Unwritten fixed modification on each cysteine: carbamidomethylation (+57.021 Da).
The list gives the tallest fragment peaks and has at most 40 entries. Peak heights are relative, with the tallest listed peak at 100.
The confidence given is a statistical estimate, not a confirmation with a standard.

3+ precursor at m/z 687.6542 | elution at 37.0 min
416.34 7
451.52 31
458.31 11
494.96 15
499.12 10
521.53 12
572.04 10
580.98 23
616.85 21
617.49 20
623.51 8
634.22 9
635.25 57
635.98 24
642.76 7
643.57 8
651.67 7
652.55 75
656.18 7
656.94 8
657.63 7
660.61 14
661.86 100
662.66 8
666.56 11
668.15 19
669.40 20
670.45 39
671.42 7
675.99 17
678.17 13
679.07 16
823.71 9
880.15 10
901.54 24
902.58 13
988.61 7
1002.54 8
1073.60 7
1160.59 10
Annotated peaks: nothing assigned
Call: unidentified

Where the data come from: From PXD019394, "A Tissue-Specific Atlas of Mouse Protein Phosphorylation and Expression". Organism: Mus musculus. Recorded for this sample: run type: fraction series; material: brain; extract: whole proteome, in-gel tryptic digest; fraction: 1. Protease used: trypsin. Which instrument and fragmentation? LTQ Orbitrap and CID. MS2 resolution: low (0.5 m/z tolerance).